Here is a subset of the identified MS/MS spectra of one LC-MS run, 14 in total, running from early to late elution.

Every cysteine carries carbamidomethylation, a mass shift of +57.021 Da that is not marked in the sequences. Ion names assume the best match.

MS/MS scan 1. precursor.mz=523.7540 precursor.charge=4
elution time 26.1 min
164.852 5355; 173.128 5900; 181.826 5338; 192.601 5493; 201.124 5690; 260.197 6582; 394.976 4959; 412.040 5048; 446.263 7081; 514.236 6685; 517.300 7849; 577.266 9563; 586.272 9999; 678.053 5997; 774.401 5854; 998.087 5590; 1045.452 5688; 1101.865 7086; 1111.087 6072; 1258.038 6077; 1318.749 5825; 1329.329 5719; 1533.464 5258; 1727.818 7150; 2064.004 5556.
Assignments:
y2 260.197
y4 446.263
RNQD internal 514.236
y5 517.300
b10-H2O++ 577.266
b10++ 586.272
y7 774.401
Best hit: EKDDAVRNQDFEQAGELK
Match confidence: highly likely
Modified residues: none
Chemical formula: C87H138N26O34
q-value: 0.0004
Protein: ATP-dependent Clp protease regulatory subunit (clpC, Q55662)
Protein's organism: Synechocystis sp.

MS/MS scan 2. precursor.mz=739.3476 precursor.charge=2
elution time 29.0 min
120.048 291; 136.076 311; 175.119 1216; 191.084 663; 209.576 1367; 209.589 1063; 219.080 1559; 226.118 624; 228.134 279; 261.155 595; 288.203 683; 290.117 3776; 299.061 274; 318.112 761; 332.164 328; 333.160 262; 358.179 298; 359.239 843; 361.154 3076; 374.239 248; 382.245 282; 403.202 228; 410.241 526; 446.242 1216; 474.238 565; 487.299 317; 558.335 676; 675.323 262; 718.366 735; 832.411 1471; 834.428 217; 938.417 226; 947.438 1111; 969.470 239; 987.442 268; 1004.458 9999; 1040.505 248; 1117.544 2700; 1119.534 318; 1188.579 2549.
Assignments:
y1 175.119
AM(ox)-CO internal 191.084
AM(ox) internal 219.080
b3-CH4SO 226.118
y2 288.203
b3 290.117
M(ox)AL internal 332.164
a4 333.160
y3 359.239
b4 361.154
AM(ox)AL internal 403.202
b5-CH4SO 410.241
a5 446.242
b5 474.238
y4 487.299
y5 558.335
y6 718.366
y7 832.411
y8 947.438
y9 1004.458
y10 1117.544
y11 1188.579
Best hit: AAM(ox)ALGDNCAQALR
Match confidence: almost certain
Modified residues: oxidation on M3
Chemical formula: C58H100N20O21S2
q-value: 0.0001
Protein: Glycogen operon protein GlgX (glgX, P72691)
Protein's organism: Synechocystis sp.

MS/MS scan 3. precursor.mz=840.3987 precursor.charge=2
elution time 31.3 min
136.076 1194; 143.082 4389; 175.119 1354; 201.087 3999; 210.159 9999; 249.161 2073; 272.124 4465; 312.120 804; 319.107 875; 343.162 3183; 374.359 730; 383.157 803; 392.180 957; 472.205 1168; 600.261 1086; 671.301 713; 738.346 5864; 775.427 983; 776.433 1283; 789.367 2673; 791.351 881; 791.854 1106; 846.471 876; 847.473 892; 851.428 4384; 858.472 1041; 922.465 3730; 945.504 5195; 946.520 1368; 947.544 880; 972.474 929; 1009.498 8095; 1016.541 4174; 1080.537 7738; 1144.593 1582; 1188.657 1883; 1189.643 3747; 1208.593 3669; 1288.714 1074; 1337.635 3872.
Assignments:
b2 143.082
y1 175.119
AE internal 201.087
b3 272.124
b4 343.162
b5 472.205
b6 600.261
b7 671.301
y6 738.346
y7 851.428
y8-CH4SO 858.472
y8 922.465
y9-CH4SO 945.504
y9 1009.498
y10-CH4SO 1016.541
y10 1080.537
y11-CH4SO 1144.593
y11 1208.593
y12 1337.635
Best hit: AAEAEQASALSEM(ox)TVR
Match confidence: almost certain
Modified residues: oxidation on M13
Chemical formula: C67H114N20O28S
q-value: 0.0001
Protein: Probable adenylyltransferase/sulfurtransferase MoeZ (moeB, P74344)
Protein's organism: Synechocystis sp.

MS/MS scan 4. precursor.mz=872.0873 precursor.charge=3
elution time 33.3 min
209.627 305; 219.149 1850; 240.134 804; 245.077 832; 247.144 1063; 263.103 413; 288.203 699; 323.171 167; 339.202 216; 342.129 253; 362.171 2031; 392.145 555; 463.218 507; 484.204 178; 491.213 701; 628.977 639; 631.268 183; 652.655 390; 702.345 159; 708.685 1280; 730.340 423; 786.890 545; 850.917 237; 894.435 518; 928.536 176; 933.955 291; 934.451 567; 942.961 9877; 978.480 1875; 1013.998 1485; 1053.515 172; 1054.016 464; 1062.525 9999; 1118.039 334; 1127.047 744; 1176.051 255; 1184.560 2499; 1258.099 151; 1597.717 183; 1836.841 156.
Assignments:
a2 219.149
PAA internal 240.134
DE internal 245.077
b2 247.144
FD internal 263.103
y2 288.203
DEP internal 342.129
b3 362.171
FDE internal 392.145
a4 463.218
b4 491.213
a7 702.345
b7 730.340
y14++ 786.890
y15++ 850.917
y16++ 894.435
y8 928.536
y17-H2O++ 933.955
y17-NH3++ 934.451
y17++ 942.961
y18++ 978.480
y19++ 1013.998
y20-H2O++ 1053.515
y20-NH3++ 1054.016
y20++ 1062.525
y21-H2O++ 1118.039
y21++ 1127.047
y22-NH3++ 1176.051
y22++ 1184.560
y23++ 1258.099
Best hit: VFDEPAAPSQGSQNEEGGRQIELR
Match confidence: almost certain
Modified residues: none
Chemical formula: C109H172N34O41
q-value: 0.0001
Protein: DNA-directed RNA polymerase subunit beta' (rpoC2, P73334)
Protein's organism: Synechocystis sp.

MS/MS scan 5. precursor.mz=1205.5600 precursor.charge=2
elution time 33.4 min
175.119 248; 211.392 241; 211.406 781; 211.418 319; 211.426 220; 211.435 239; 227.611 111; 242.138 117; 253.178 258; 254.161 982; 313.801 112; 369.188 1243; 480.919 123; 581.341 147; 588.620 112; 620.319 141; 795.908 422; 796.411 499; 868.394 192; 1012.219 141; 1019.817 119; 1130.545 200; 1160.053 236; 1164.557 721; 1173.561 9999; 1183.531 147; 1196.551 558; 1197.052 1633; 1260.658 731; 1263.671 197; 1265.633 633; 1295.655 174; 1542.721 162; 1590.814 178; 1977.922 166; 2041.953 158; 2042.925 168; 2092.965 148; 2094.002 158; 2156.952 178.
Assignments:
y1 175.119
b2 254.161
b3 369.188
b5 581.341
y5 620.319
y7 868.394
parent-CH4SO++ 1173.561
parent-H2O++ 1196.551
parent-NH3++ 1197.052
b15 1542.721
y19-CH4SO 1977.922
y19 2041.953
y20-CH4SO 2092.965
y20 2156.952
Best hit: RPDIVSPGGNAYGEEM(ox)TATCLR
Match confidence: highly likely
Modified residues: oxidation on M16
Chemical formula: C99H160N30O36S2
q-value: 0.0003
Protein: Allophycocyanin alpha chain (apcA, Q01951)
Protein's organism: Synechocystis sp.

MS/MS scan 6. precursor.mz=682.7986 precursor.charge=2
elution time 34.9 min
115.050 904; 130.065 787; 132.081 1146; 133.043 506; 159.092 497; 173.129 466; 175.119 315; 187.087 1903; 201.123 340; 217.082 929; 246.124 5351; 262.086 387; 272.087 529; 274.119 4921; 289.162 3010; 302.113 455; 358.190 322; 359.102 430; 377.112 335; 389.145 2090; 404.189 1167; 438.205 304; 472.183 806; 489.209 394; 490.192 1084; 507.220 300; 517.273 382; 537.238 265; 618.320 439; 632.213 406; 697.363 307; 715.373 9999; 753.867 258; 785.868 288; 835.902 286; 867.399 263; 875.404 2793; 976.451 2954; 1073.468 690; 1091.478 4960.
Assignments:
GG internal 115.050
immonium C(cam) 133.043
immonium W 159.092
y1 175.119
DT internal 217.082
a2 246.124
TC internal 262.086
b2 274.119
y3 289.162
WD internal 302.113
y7++ 358.190
DTC-H2O internal 359.102
DTC internal 377.112
b3 389.145
y4 404.189
y8++ 438.205
b4-H2O 472.183
b4 490.192
y5 517.273
y10-H2O++ 537.238
y6 618.320
b5-H2O 632.213
y7-H2O 697.363
y7 715.373
y8 875.404
y9 976.451
y10-H2O 1073.468
y10 1091.478
Best hit: SWDTCPTIDGGR
Match confidence: almost certain
Modified residues: only the fixed ones
Chemical formula: C56H85N17O21S
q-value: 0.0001
Protein: Carboxysome assembly protein CcmM (ccmM, P72758)
Protein's organism: Synechocystis sp.

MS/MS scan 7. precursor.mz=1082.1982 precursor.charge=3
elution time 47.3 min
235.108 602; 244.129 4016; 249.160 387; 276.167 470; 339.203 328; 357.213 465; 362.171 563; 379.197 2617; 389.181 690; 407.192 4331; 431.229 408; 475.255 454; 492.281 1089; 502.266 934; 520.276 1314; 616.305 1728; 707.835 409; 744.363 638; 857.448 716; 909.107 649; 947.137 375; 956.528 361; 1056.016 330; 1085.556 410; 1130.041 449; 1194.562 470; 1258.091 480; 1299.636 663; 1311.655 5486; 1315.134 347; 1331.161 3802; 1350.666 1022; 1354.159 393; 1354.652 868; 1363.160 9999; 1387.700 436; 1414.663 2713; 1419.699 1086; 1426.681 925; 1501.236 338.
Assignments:
AY internal 235.108
b3 244.129
y2 276.167
PIQ internal 339.203
a4 379.197
b4-H2O 389.181
b4 407.192
a5 492.281
b5-H2O 502.266
b5 520.276
y5 616.305
y6 744.363
y7 857.448
y18++ 1056.016
y9 1085.556
b21++ 1194.562
y21++ 1258.091
y11 1311.655
b23++ 1315.134
y23-CH4SO++ 1331.161
y23-H2O++ 1354.159
y23-H2O++ iso1 1354.652
y23++ 1363.160
y24-CH4SO++ 1387.700
y24++ 1419.699
y12 1426.681
y25++ 1501.236
Best hit: TAAYIPIQEM(ox)SINRVDDPEEVLQPNETR
Match confidence: highly likely
Modified residues: oxidation on M10
Chemical formula: C138H222N38O50S
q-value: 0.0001
Protein: Small ribosomal subunit protein bS1A (rps1A, P73530)
Protein's organism: Synechocystis sp.

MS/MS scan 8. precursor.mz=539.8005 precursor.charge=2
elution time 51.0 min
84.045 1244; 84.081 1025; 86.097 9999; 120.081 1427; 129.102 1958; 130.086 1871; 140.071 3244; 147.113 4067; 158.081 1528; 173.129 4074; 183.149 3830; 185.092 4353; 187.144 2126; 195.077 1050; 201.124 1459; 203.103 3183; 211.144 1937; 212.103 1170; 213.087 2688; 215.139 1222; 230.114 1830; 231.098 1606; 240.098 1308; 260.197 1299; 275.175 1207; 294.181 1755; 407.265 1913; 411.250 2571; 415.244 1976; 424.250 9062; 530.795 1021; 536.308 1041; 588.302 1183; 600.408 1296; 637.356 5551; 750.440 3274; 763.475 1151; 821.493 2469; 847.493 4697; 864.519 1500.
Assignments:
immonium E-H2O 84.045
immonium K-NH3 84.081
immonium L/I 86.097
immonium F 120.081
y1-H2O 129.102
y1-NH3 130.086
y1 147.113
PL-CO internal 183.149
LT-CO internal 187.144
a2 203.103
PL internal 211.144
b2-H2O 213.087
LT internal 215.139
b2 231.098
y2 260.197
y3 407.265
y7-H2O++ 415.244
y7++ 424.250
y4 536.308
PLTEF internal 588.302
y5 637.356
y6 750.440
y7 847.493
Best hit: ETPLTEFLK isolated at M+1
Match confidence: highly likely
Alternative assignments: QEPGIFIFK (less likely)
The fragments do not clearly separate these candidates.
Modified residues: none
Chemical formula: C50H80N10O16

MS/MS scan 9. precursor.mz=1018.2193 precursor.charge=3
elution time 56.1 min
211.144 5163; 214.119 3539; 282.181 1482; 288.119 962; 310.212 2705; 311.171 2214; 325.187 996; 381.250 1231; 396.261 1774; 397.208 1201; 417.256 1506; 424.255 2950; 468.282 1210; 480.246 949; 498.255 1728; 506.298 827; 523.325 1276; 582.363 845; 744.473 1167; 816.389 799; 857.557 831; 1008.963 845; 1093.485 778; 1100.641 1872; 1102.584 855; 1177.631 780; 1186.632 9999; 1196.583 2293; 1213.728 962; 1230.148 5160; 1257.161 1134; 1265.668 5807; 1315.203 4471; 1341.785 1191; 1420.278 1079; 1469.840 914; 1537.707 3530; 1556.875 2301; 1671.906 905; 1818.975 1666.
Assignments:
PI internal 211.144
b2 214.119
PIV internal 310.212
b3 311.171
NPI internal 325.187
PIVA internal 381.250
a4 396.261
y3 417.256
b4 424.255
PIVAS internal 468.282
b5-NH3 506.298
b5 523.325
y6 744.473
y7 857.557
y9 1100.641
y21++ 1102.584
y23-H2O++ 1177.631
y23++ 1186.632
y10 1213.728
y24++ 1230.148
y25-NH3++ 1257.161
y25++ 1265.668
y26++ 1315.203
y12 1341.785
y28++ 1420.278
y14 1469.840
y15 1556.875
y16 1671.906
y17 1818.975
Best hit: VNPIVASPAGTQVFDSGAGAINEITLINKR
Match confidence: almost certain
Modified residues: none
Chemical formula: C134H222N38O43
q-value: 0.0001
Protein: General secretion pathway protein D (gspD, P74189)
Protein's organism: Synechocystis sp.

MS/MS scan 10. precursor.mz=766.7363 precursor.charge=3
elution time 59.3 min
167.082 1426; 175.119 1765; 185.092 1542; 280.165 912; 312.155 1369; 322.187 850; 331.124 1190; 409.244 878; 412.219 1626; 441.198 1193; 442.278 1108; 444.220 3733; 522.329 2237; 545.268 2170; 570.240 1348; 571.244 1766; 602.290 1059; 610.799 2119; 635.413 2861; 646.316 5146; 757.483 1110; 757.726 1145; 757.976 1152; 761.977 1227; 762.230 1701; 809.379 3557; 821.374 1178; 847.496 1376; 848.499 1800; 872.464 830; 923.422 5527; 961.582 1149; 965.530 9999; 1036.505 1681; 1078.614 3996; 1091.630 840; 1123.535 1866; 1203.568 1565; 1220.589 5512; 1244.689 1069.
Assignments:
PS-H2O internal 167.082
y1 175.119
PS internal 185.092
SQD internal 331.124
b4 409.244
PSLN internal 412.219
y4 444.220
b5 522.329
y5 545.268
y11-NH3++ 602.290
y11++ 610.799
b6 635.413
y6 646.316
y7 809.379
y8 923.422
b9 965.530
y9 1036.505
b10 1078.614
y10 1123.535
y11-NH3 1203.568
y11 1220.589
b12-H2O 1244.689
Best hit: PPTLLLSQDLPSLNYTTPGDR
Match confidence: almost certain
Modified residues: none
Chemical formula: C102H164N26O34
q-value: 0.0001
Protein: Metalloprotease slr1322 (slr1322, P74002)
Protein's organism: Synechocystis sp.

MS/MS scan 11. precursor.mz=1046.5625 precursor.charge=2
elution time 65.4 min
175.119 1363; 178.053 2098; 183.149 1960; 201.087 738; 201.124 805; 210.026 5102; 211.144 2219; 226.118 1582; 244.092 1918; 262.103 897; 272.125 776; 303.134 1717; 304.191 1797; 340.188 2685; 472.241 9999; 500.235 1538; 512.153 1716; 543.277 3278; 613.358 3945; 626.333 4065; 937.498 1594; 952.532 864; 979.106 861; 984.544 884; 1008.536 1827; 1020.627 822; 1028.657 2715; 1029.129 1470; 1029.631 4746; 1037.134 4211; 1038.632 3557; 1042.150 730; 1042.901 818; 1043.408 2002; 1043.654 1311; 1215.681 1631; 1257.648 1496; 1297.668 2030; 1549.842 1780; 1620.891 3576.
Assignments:
y2-H2O 244.092
y2 262.103
IPE internal 340.188
y4 472.241
y5 543.277
b5 613.358
b8 952.532
b14 1549.842
b15 1620.891
Best hit: KEELIPEILDQAGIAPLEN
Match confidence: highly likely
Modified residues: none
Chemical formula: C93H154N22O32
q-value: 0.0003
Protein: Methylenetetrahydrofolate reductase (slr2141, P73677)
Protein's organism: Synechocystis sp.

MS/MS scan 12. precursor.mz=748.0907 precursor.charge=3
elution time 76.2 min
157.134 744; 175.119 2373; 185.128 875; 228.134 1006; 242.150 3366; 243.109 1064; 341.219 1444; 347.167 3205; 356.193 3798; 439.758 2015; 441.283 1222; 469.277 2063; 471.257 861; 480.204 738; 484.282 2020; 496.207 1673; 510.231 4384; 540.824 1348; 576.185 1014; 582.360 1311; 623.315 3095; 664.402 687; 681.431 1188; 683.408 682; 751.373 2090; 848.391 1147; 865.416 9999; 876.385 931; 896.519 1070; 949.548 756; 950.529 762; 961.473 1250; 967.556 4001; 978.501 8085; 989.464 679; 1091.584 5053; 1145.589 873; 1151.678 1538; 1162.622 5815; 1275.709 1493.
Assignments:
AI-CO internal 157.134
y1 175.119
AI internal 185.128
NI internal 228.134
b2 242.150
QN internal 243.109
NIL internal 341.219
y3 347.167
b3 356.193
a4 441.283
b4 469.277
y4 510.231
b5 582.360
y5 623.315
b6-NH3 664.402
b6 681.431
y6 751.373
y7-NH3 848.391
y7 865.416
b9 896.519
b10-H2O 949.548
b10-NH3 950.529
y8-NH3 961.473
b10 967.556
y8 978.501
y9 1091.584
y10-NH3 1145.589
b12 1151.678
y10 1162.622
y11 1275.709
Best hit: LQNILVGSAAIAILNQLYGDR
Match confidence: almost certain
Modified residues: none
Chemical formula: C100H168N28O30
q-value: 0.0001
Protein: Slr0731 protein (slr0731, P72675)
Protein's organism: Synechocystis sp.

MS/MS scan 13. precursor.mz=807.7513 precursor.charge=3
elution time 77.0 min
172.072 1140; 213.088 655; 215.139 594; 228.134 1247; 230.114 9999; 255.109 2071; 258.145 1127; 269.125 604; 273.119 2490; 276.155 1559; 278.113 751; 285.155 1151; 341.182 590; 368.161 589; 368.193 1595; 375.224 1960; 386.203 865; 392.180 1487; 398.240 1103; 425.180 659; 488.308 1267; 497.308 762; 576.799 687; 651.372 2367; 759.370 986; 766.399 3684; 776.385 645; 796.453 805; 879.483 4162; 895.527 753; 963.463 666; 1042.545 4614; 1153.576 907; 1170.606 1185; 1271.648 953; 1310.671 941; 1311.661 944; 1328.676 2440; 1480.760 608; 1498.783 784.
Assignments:
b2 172.072
TL internal 215.139
LN internal 228.134
TQ internal 230.114
b3-H2O 255.109
y2-H2O 258.145
b3 273.119
y2 276.155
NY internal 278.113
YFG internal 368.161
b4-H2O 368.193
y3 375.224
b4 386.203
YLD internal 392.180
NYF internal 425.180
y4 488.308
y9-H2O++ 576.799
y5 651.372
b7-NH3 759.370
y6 766.399
y7 879.483
b9-NH3 963.463
y8 1042.545
y9-NH3 1153.576
y9 1170.606
y10 1271.648
y11-H2O 1310.671
y11 1328.676
y13-H2O 1480.760
y13 1498.783
Best hit: GNTLLNYFGIGTQYLDYLVEK
Match confidence: almost certain
Modified residues: none
Chemical formula: C113H169N25O34
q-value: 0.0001
Protein: Slr1763 protein (slr1763, P73040)
Protein's organism: Synechocystis sp.

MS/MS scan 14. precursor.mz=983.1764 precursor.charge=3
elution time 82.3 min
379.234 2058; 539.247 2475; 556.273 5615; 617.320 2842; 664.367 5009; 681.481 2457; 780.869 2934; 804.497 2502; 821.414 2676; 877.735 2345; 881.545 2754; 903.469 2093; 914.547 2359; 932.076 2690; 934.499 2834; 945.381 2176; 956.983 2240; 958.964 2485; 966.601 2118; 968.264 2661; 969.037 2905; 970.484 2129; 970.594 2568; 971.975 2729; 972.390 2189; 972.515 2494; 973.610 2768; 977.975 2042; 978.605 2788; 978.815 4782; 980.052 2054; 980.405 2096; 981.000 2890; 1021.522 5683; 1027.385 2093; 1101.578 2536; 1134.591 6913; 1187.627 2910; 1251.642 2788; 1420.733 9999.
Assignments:
PPAI internal 379.234
b6-NH3 539.247
b6 556.273
y5 664.367
b9 821.414
b10 934.499
y8 1021.522
y21-H2O++ 1187.627
b13 1251.642
y12 1420.733
Best hit: LGANEAPPAIMSVYLGTQLEEVFEQIK
Match confidence: highly likely
Modified residues: none
Chemical formula: C133H211N31O42S
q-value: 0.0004
Protein: Glutamate--ammonia ligase (glnN, P77970)
Protein's organism: Synechocystis sp.

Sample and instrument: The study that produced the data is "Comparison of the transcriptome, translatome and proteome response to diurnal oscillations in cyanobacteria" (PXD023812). organism=Synechocystis sp. PCC 6803 substr. GT-I. Conditions of this sample: strain: PCC 6803 substrain GT-I; material: cells; medium: BG-11; setting: turbidostat photobioreactor, artificial day-night light regime, 7% CO2. enzyme=trypsin. Instrument: Q Exactive HF, HCD.